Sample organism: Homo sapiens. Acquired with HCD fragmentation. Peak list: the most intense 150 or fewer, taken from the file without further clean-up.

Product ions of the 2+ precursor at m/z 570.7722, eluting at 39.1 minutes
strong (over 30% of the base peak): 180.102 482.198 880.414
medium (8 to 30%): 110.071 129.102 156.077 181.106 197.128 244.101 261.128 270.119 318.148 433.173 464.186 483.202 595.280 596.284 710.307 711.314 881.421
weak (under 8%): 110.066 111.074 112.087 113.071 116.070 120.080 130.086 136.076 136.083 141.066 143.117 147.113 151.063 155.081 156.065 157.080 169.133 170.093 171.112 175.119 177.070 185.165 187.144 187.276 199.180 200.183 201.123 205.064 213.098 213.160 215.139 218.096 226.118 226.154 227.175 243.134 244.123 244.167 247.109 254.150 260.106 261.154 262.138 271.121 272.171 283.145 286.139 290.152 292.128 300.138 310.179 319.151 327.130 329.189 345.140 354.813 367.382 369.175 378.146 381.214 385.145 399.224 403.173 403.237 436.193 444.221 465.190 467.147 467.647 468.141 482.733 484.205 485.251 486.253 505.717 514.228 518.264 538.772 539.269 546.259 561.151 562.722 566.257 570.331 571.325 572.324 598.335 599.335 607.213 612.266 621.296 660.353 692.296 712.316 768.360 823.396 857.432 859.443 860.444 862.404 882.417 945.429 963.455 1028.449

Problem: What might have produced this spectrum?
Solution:
1. IM(+15.99)GLDLPDGGH (high)

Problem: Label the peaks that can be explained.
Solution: y1 (156.077), y2 (213.098), y3 (270.119), y4 (385.145), y5 (482.198), y6 (595.280), y7 (710.307), y8 (823.396), y9 (880.414), y10(2+) (514.228), b2 (261.128), b3 (318.148), b5 (546.259), y5-H2O (464.186), y7-H2O (692.296), y9-H2O (862.404), y10-CH4SO (963.455), b2-CH4SO (197.128), b3-CH4SO (254.150), b3-H2O (300.138), a3 (290.152), a5 (518.264), parent-CH4SO(2+) (538.772), int GL-CO (143.117), int GL (171.112), int M(+15.99)G-CO (177.070), int M(+15.99)G (205.064), int GLD (286.139), int PDGG (327.130), int GLDL (399.224), int M(+15.99)GLD (433.173), imm H (110.071), imm H isotope (111.074), y1 isotope (157.080), y3 isotope (271.121), b3 isotope (319.151), y5-H2O isotope (465.190), y5 isotope (483.202), y5 2nd isotope (484.205), parent-CH4SO(2+) isotope (539.269), y6 isotope (596.284), y7 isotope (711.314), y7 2nd isotope (712.316), y9 isotope (881.421), y9 2nd isotope (882.417)